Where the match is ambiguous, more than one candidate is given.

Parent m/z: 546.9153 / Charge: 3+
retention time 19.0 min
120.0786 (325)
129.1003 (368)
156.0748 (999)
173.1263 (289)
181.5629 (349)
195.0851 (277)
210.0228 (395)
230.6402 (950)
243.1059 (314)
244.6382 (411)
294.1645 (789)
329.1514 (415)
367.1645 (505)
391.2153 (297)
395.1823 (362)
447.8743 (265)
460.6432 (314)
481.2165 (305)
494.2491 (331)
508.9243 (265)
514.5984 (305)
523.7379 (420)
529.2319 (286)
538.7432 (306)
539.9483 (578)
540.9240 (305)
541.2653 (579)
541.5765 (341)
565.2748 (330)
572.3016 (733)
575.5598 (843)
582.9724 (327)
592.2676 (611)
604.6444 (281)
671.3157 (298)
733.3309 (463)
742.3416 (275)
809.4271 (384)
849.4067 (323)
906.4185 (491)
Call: [Gln->pyro-Glu]-QSVSAHGQAGPHQQSH
Confidence in the match: highly likely, 90%
Modifications: cyclisation to pyroglutamate on the N-terminus | Elemental formula: C67H99N25O24 | Bonds covered: 6 of 15 | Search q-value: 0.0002 | Source protein: Filaggrin (FLG, P20930) | Taxon: Homo sapiens | Measured neutral mass: 1637.724 Da
Identified fragments: y1 (156.07) | y2 (243.11) | b4-H2O (367.16) | y4-H2O (481.22) | y10 2+ (523.74) | prec-H2O 3+ (540.92) | y11 2+ (592.27) | y13 2+ (671.32) | y6 (733.33) | b15 2+ (742.34) | b10 (906.42)

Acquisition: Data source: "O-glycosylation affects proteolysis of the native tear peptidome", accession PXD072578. organism=Homo sapiens. Conditions of this sample: material: tear fluid; extract: endogenous peptides (10 kDa filtrate). Digestion protocol: none (no protease). Fragmentation: HCD; instrument: Orbitrap Eclipse.